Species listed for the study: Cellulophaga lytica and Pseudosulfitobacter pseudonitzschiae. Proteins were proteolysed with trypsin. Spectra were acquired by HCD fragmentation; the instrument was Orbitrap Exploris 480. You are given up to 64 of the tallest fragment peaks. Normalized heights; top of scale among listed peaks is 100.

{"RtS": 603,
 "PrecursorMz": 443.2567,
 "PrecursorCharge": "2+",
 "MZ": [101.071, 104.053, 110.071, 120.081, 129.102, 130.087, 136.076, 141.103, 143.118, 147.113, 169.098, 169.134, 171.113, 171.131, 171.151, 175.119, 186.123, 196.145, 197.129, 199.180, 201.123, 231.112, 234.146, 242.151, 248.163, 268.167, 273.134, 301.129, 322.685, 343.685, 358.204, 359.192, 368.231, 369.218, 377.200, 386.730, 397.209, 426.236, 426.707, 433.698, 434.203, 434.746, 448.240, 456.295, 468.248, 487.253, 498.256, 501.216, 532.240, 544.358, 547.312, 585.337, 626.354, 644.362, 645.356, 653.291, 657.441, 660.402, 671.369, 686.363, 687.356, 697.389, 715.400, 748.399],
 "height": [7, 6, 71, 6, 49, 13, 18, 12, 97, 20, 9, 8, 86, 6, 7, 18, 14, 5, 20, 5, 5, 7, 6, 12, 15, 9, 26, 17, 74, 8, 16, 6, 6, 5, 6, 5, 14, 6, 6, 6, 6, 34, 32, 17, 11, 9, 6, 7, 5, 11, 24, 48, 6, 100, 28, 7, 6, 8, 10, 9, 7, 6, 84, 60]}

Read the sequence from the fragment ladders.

Precursor neutral mass is 884.499 Da (m/z 443.2567, charge state 2+).

y ions read from the C-terminal end; the starting point is water plus a proton (19.018):
y1 147.113: +128.095 = K
y2 248.163: +101.050 = T
y3 377.200: +129.037 = E
y4 448.240: +71.040 = A
y5 547.312: +99.072 = V
y6 644.362: +97.050 = P
y7 715.400: +71.038 = A
Remaining mass between the last y ion and MH+: 170.11 = a gap that fits A + V, or G + L/I (order open)

b series | from N-terminus | start H+ (1.007):
b2 171.113: +170.106 = a gap that fits A + V, or G + L/I (order open)
b3 242.151: +71.038 = A

Result: [170.106 Da]APVAETK, incomplete where a mass is shown.

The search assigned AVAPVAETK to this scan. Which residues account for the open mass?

170.106 Da is AV, whose residues add up to 170.106.
The peptide's calculated mass is 884.497 Da.

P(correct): 99%
Assignments:
| m/z | ion |
|---|---|
| 129.10 | y1-H2O |
| 130.09 | y1-NH3 |
| 141.10 | internal-AP-CO |
| 143.12 | a2 |
| 147.11 | y1 |
| 169.10 | internal-AP |
| 169.13 | internal-PV-CO |
| 171.11 | b2 |
| 197.13 | internal-PV |
| 242.15 | b3 |
| 248.16 | y2 |
| 268.17 | internal-VAP |
| 322.69 | y6^2 |
| 358.20 | y7^2 |
| 359.19 | y3-H2O |
| 377.20 | y3 |
| 397.21 | internal-PVAE |
| 434.75 | precursor-NH3^2 |
| 448.24 | y4 |
| 498.26 | internal-PVAET |
| 547.31 | y5 |
| 626.35 | y6-H2O |
| 644.36 | y6 |
| 697.39 | y7-H2O |
| 715.40 | y7 |